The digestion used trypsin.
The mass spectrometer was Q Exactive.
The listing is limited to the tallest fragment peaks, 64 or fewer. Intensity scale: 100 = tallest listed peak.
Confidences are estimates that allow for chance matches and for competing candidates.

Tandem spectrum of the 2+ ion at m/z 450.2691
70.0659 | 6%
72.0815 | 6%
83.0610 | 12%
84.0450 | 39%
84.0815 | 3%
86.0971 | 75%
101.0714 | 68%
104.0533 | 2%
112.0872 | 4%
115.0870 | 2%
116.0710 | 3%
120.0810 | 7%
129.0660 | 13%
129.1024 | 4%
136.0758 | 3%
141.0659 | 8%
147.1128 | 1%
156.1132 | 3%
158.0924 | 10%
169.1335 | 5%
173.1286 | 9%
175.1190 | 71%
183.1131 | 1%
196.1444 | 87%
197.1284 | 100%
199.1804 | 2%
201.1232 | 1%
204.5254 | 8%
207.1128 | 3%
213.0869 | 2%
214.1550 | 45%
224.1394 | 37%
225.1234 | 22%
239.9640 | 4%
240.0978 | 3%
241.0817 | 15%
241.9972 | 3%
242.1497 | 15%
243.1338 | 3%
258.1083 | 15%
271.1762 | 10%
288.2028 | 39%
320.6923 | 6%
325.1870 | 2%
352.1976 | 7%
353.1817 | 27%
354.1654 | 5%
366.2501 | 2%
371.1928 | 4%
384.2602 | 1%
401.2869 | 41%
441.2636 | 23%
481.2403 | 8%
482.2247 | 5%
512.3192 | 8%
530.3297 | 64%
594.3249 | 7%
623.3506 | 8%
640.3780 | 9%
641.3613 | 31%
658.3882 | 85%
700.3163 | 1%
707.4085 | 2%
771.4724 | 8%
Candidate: QLQELLR
Match confidence: very low
Other contenders: QLQELIR, very low; QIQELLR, very low; QLEQLLR, very low
Ion assignments, assuming the first: 84.0450 [imm(E-H2O)] | 86.0971 [imm(L/I)] | 101.0714 [a1] | 112.0872 [imm(R-NH3)] | 158.0924 [y1-NH3] | 175.1190 [y1] | 214.1550 [a2] | 224.1394 [b2-H2O] | 225.1234 [b2-NH3] | 240.0978 [internal QE-H2O] | 242.1497 [b2] | 243.1338 [internal EL] | 258.1083 [internal QE] | 271.1762 [y2-NH3] | 288.2028 [y2] | 320.6923 [y5-H2O^2+] | 352.1976 [b3-H2O] | 353.1817 [b3-NH3] | 371.1928 [internal LQE] | 384.2602 [y3-NH3] | 401.2869 [y3] | 441.2636 [precursor-H2O^2+] | 481.2403 [b4-H2O] | 482.2247 [b4-NH3] | 512.3192 [y4-H2O] | 530.3297 [y4] | 594.3249 [b5-H2O] | 640.3780 [y5-H2O] | 641.3613 [y5-NH3] | 658.3882 [y5] | 707.4085 [b6-H2O] | 771.4724 [y6]